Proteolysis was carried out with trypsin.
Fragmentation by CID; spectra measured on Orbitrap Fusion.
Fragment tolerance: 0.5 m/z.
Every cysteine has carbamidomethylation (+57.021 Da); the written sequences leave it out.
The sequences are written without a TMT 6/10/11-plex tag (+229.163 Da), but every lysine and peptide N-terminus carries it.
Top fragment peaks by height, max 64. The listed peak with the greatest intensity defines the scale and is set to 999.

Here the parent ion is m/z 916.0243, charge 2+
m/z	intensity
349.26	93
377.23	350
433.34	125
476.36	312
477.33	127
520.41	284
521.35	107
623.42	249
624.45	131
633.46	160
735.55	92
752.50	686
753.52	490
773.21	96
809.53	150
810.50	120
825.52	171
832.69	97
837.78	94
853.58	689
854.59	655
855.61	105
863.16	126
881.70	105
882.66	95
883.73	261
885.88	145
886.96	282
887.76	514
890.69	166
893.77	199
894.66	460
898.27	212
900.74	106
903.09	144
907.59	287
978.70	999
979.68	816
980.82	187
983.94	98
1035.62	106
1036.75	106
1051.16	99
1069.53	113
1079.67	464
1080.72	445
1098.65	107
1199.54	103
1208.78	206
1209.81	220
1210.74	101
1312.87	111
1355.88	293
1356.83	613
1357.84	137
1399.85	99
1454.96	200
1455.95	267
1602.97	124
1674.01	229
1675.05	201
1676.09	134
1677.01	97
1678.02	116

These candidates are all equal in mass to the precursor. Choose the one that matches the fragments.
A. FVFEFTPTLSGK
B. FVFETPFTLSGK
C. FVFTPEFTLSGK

B, which is FVFETPFTLSGK.

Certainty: 99%
Peak labels: 349.26 -> a1, 377.23 -> b1, 433.34 -> y2, 476.36 -> b2, 477.33 -> b2 M+1, 520.41 -> y3, 521.35 -> y3 M+1, 623.42 -> b3, 624.45 -> b3 M+1, 633.46 -> y4, 752.50 -> b4, 825.52 -> a5, 853.58 -> b5, 881.70 -> y6, 978.70 -> y7, 1079.67 -> y8, 1208.78 -> y9, 1355.88 -> y10, 1454.96 -> y11, 1455.95 -> b11